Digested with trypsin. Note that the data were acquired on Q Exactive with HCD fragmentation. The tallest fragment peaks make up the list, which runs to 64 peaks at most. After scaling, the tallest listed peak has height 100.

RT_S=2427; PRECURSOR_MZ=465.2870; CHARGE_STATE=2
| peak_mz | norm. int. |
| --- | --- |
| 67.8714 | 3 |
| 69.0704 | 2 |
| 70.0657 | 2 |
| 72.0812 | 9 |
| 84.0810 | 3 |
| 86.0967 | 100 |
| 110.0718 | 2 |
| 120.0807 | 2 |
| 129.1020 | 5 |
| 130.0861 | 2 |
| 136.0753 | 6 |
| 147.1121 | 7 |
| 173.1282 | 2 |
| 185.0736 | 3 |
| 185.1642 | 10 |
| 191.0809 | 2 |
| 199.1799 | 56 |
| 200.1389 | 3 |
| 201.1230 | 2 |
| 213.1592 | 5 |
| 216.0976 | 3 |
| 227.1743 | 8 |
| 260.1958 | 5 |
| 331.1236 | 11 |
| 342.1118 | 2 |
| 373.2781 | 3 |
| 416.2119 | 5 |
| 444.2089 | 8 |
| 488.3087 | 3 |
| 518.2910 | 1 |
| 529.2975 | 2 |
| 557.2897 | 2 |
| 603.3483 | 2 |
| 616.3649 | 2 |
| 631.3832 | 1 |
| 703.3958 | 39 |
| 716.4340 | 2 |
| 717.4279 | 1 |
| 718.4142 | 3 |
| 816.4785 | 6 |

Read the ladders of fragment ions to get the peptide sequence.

The 2+ precursor ion, m/z 465.2870, has neutral mass 928.559 Da.

y series, reading in from the C-terminus, initial value water plus a proton (19.018):
y1 147.1121: +128.0943 = K
y2 260.1958: +113.0837 = L/I
y3 373.2781: +113.0823 = L/I
y4 488.3087: +115.0306 = D
y5 616.3649: +128.0562 = Q
y6 703.3958: +87.0309 = S
y7 816.4785: +113.0827 = L/I
Delta (MH+ - last y): 113.09 = L/I

b series from the N-terminal end, starting value H+ (1.007):
b2 227.1743: +226.1670 = a gap consistent with L/I + L/I
b 557.2897: +330.1154 = unidentified residues
Subtract the last b ion from the whole peptide (MH+, less water): 354.27 = unidentified residues

LISQDILK matches; calculated mass 928.559 Da. The masses do not tell L from I, so that choice is not read from the ladders.

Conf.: confident
Ion assignments:
  147.1121 y1
  260.1958 y2
  373.2781 y3
  488.3087 y4
  616.3649 y5
  703.3958 y6
  816.4785 y7
  227.1743 b2
  557.2897 b5
  129.1020 y1-H2O
  130.0861 y1-NH3
  199.1799 a2
  529.2975 a5
  173.1282 int. IS-CO
  201.1230 int. IS
  216.0976 int. SQ
  331.1236 int. SQD
  444.2089 int. ISQD
  84.0810 imm K-NH3
  86.0967 imm L/I